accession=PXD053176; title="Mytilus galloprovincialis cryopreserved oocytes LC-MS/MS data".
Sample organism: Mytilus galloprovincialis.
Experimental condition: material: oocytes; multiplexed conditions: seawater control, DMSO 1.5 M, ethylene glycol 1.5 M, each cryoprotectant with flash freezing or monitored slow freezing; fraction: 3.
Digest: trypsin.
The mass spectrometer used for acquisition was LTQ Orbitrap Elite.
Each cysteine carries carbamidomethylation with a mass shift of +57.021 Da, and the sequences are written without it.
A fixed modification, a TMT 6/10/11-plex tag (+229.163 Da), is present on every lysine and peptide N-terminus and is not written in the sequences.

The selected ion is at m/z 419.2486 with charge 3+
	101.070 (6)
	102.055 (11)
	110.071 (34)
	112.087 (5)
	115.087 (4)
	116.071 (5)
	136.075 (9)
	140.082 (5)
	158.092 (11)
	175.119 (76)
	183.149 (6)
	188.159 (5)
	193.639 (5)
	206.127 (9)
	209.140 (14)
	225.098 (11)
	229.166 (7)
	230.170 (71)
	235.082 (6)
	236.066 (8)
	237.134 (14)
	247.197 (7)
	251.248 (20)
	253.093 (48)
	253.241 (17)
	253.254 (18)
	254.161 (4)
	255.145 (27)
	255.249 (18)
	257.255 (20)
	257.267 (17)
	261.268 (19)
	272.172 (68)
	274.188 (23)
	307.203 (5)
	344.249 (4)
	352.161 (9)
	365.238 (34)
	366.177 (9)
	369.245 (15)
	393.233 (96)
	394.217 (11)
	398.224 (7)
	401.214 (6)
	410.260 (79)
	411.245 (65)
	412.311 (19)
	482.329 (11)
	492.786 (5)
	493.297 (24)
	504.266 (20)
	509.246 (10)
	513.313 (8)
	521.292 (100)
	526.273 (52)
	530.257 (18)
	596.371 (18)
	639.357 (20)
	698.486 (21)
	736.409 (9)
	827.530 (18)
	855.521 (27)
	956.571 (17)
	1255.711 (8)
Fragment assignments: y1 = 175.119; cleaved tag = 230.170; y2 = 272.172; y2-NH3 = 255.145; b5 = 855.521; a5 = 827.530; b3-NH3 = 596.371; y4 = 530.257; y1-NH3 = 158.092; immonium E = 102.055; b2-NH3 = 482.329; y3 = 401.214; b3^2 = 307.203; b6^2 = 492.786; immonium R-NH3 = 112.087; b1^2 = 193.639; y2-H2O = 254.161
Ranking:
1. RINLEEPR (0.99)
PTMs: only the fixed ones
Formula: C51[13C]4H95N16[15N]O16
Share of listed intensity explained: 28%
Backbone bonds with an ion: 6 of 7
Protein match: Uncharacterized protein (MGAL_10B058650, A0A8B6FVL8)
Location: 6-13
Protein's organism: Mytilus galloprovincialis
Order not shown by the fragments: I2-N3
Another precursor seems to contribute: YQPLDHVR/3 at m/z 419.57, with y2 = 274.188; y3 = 411.245; b2 = 521.292; y4 = 526.273; y5 = 639.357; y6 = 736.409